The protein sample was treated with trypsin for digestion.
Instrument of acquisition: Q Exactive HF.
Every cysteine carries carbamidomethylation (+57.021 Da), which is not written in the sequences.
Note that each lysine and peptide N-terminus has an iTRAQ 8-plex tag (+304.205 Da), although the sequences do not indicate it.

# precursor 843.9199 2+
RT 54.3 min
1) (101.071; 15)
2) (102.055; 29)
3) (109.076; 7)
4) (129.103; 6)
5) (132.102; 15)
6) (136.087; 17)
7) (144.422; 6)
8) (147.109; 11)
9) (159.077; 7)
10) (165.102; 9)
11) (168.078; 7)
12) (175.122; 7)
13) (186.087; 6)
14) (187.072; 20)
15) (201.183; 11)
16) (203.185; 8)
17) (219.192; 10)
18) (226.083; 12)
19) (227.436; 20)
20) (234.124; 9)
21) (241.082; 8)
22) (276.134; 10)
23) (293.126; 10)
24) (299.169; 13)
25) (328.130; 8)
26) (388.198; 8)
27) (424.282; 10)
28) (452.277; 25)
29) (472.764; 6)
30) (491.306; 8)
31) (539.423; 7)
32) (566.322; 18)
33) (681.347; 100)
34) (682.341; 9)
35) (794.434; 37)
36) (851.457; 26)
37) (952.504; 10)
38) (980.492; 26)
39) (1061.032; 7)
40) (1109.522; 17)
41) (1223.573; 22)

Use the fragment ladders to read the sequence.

Converting the precursor at m/z 843.9199 (2+) to neutral mass gives 1685.825 Da.

For the b series, read from the N-terminus and start from a proton (1.007):
b1 452.277: +451.270 = F with the terminal +304.21
b2 566.322: +114.045 = N
b3 681.347: +115.025 = D
b4 794.434: +113.087 = L/I
b5 851.457: +57.023 = G
b6 980.492: +129.035 = E
b7 1109.522: +129.030 = E
b8 1223.573: +114.051 = N
Last b ion to whole peptide (MH+, less water): 445.25 = residues left unassigned

What the steps support is FNDLGEEN[gap 445.25]; they leave the rest open. L is written for L/I.

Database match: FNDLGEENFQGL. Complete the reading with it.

Gap 445.25 -> FQGL (445.233)
Calculated mass 1685.820 Da; observed 1685.825 Da.

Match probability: 0.99
Peak assignments: {"132.102": "y1 +L", "452.277": "b1 +F", "566.322": "b2 +N", "681.347": "b3 +D", "794.434": "b4 +L", "851.457": "b5 +G", "980.492": "b6 +E", "1109.522": "b7 +E", "1223.573": "b8 +N", "299.169": "y3-H2O", "424.282": "a1", "952.504": "a6", "159.077": "int GE-CO", "186.087": "int QG", "187.072": "int GE", "276.134": "int FQ", "101.071": "Imm-Q", "102.055": "Imm-E"}